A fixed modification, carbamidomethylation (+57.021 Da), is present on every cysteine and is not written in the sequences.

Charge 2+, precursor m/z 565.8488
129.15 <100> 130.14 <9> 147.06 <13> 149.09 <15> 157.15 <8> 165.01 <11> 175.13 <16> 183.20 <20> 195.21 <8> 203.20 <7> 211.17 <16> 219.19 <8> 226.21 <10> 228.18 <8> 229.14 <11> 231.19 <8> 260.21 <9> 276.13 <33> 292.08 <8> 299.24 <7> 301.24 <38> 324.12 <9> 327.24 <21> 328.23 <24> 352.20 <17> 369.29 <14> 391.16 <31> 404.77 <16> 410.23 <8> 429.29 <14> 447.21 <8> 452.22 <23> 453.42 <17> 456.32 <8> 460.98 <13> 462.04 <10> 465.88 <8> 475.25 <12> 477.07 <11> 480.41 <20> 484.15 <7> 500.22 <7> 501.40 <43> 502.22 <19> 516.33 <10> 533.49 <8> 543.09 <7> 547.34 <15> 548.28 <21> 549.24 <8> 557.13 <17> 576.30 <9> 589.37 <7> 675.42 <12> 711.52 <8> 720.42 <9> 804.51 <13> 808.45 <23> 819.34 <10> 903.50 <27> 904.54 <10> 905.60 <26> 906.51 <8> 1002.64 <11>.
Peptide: KVVEVFKPGK (confident, 99%)
Modifications: none | Calculated monoisotopic mass: 1129.6859 Da | Error: -2.5 ppm | Matched intensity: 33% | Bond coverage: 8 of 9 | Protein match: S-adenosylmethionine decarboxylase proenzyme (AMD1, P17707) | Location: 270-279 | Measured neutral mass: 1129.683 Da | Stretches of unproven order: P8-G9
Ions assigned: 129.15 y1-H2O, 301.24 y3, 903.50 y8, 327.24 b3, 557.13 p-H2O²⁺, 211.17 b2-NH3, 429.29 y4, 804.51 y7, 147.06 y1, 675.42 y6, 1002.64 y9, 904.54 y8 iso1, 576.30 y5, 456.32 b4, 228.18 b2, 299.24 a3

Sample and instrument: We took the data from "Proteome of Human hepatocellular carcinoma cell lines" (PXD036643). Sample from Homo sapiens. Conditions of this sample: run type: fraction series; strain: HCCLM3; material: cultured cells; health: hepatocellular carcinoma; medium: DMEM with 10% fetal bovine serum; extract: whole-cell lysate tryptic peptides, high-pH reversed-phase fractionated; fraction: 5. The digesting enzyme was trypsin. Which instrument and fragmentation? Q Exactive HF and HCD. MS2 resolution: low (0.5 m/z tolerance).